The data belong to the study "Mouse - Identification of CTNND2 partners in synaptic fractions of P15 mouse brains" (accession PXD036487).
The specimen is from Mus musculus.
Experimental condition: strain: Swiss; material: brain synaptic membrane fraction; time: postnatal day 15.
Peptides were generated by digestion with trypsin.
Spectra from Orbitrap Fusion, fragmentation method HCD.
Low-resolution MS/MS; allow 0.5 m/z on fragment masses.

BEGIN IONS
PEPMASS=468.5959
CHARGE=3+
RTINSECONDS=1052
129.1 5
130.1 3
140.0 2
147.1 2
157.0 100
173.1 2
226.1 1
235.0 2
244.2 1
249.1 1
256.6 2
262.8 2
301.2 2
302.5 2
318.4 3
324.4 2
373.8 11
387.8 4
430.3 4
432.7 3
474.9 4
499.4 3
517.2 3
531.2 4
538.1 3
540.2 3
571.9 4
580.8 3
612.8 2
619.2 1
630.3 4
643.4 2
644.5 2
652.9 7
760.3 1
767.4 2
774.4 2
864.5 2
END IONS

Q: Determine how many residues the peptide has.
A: 13 amino acid residues.

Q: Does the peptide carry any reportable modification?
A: No, nothing to report.

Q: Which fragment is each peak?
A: y2 (244.2), y3 (301.2), y4 (430.3), y5 (517.2), y6 (630.3), y7 (767.4), y8++ (432.7), y12++ (652.9), b2 (157.0), b5 (540.2), b7 (774.4), b11++ (580.8), b11-H2O++ (571.9)

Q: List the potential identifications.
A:
1. VGNRIPHLSEGPK: confident

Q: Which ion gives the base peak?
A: m/z 157.0 is identified as b2, representing the first 2 residues (VG), charge 1+.

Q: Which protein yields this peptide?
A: Acyl-CoA-binding domain-containing protein 5 (Acbd5, A0A2I3BQ50), residues 399 to 411.